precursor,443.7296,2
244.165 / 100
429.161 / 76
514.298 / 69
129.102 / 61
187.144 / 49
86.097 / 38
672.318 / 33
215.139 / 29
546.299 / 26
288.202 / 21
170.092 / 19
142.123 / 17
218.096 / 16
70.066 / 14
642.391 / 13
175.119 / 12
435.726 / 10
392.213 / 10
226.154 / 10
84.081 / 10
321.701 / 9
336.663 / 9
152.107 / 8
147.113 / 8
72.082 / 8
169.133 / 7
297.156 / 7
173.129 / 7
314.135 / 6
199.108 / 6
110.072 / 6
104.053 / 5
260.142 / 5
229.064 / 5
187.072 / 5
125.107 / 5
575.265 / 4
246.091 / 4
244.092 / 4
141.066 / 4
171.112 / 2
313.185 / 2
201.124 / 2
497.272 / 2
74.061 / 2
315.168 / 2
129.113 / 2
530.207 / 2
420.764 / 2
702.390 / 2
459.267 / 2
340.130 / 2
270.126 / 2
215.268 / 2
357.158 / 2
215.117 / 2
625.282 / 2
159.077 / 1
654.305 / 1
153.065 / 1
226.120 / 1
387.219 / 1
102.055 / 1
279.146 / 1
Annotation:
- y1, 147.113
- y2, 244.165
- y5, 575.265
- y6, 672.318
- y6 2+, 336.663
- b2, 215.139
- y1-H2O, 129.102
- y2-H2O, 226.154
- y6-H2O, 654.305
- b6-H2O, 625.282
- a2, 187.144
- internal-PTD, 314.135
- internal-PTDD, 429.161
- imm. P, 70.066
- imm. T, 74.061
- imm. K-NH3, 84.081
- imm. L/I, 86.097
Match: LTPTDDPK
Match probability: 0.95
Mods: none | Mass error: +0.3 ppm | Backbone bonds with an ion: 4 of 7 | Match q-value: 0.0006

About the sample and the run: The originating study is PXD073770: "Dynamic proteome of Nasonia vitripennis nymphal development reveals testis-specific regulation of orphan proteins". The specimen is from Nasonia vitripennis. Digestion enzyme: trypsin. Acquisition instrument: Q Exactive HF.